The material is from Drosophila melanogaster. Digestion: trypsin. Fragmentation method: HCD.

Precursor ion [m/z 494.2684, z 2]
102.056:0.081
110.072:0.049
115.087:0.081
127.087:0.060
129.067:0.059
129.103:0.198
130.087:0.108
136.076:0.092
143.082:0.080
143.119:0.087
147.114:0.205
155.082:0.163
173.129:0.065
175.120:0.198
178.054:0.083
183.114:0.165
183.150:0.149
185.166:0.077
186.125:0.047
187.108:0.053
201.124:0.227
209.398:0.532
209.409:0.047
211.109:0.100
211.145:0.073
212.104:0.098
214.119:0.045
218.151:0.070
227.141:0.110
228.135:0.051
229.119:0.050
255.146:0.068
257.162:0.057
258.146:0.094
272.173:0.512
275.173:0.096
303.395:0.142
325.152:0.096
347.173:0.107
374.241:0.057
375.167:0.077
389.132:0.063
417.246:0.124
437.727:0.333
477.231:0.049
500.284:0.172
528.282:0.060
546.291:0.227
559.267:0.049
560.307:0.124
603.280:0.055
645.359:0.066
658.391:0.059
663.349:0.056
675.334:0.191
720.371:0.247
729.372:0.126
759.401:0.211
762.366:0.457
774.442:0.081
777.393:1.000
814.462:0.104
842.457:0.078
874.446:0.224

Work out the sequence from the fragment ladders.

Precursor neutral mass is 986.522 Da (m/z 494.2684, charge state 2+).

y-ion ladder, read starting at the C-terminus, from H2O plus a proton (19.018):
y1 175.120: +156.102 = R
y2 272.173: +97.053 = P
y4 500.284: +228.111 = perhaps D + L/I, or E + V, or M + P (order unknown)
y5 663.349: +163.065 = Y
y6 720.371: +57.022 = G
y7 777.393: +57.022 = G
y8 874.446: +97.053 = P
Interval from the last y ion to the full peptide (MH+): 113.08 = L/I

These singly charged ions give only part of the sequence: LPGGY[228.111]PR. L = Leu or Ile.

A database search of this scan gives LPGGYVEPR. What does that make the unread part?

Gap 228.111 -> VE (228.111)
The whole peptide comes to 986.519 Da, against 986.522 measured.

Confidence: firm
Matched peaks: 102.056 is imm(E) | 136.076 is imm(Y) | 175.120 is y1 | 183.150 is a2 | 211.145 is b2 | 212.104 is internal-PGG | 255.146 is y2-NH3 | 272.173 is y2 | 375.167 is internal-PGGY | 437.727 is y8^2 | 500.284 is y4 | 603.280 is internal-PGGYVE | 663.349 is y5 | 720.371 is y6 | 777.393 is y7 | 874.446 is y8